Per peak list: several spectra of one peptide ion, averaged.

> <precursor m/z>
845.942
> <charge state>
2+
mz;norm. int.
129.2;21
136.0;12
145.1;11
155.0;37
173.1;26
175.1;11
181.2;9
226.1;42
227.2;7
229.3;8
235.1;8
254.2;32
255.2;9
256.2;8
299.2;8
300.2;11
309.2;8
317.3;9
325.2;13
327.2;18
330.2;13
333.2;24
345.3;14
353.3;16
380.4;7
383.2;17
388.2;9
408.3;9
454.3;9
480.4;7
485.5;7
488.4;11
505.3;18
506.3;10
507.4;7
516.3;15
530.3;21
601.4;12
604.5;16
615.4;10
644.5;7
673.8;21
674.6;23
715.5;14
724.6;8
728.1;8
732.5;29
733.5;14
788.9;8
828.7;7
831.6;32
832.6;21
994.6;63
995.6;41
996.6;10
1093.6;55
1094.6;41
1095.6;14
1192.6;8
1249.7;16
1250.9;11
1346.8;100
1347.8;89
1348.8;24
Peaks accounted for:
  175.1 y1
  333.2 y3
  505.3 y5
  604.5 y6
  732.5 y7
  831.6 y8
  994.6 y9
  1093.6 y10
  1192.6 y11
  1249.7 y12
  1346.8 y13
  724.6 y14 2+
  173.1 b2
  345.3 b4
  155.0 b2-H2O
  226.1 b3-H2O
  327.2 b4-H2O
  145.1 a2
  317.3 a4
  715.5 y7-NH3 or y14-H2O 2+
  733.5 y7 isotope
  832.6 y8 isotope
  995.6 y9 isotope
  1094.6 y10 isotope
  1250.9 y12 isotope
  1347.8 y13 isotope
Putative peptide: ATATPGVVYVQVGDASR
Confidence in the match: near certain
Modified residues: none
Matched intensity: 63%
Cleavages seen: 13 of 16
Order not fixed by the main ion series: A1-T2, G13-D14, A15-S16

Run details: Species sampled: Zea mays. Which fragmentation method? HCD. Fragment m/z values are accurate only to about 0.5.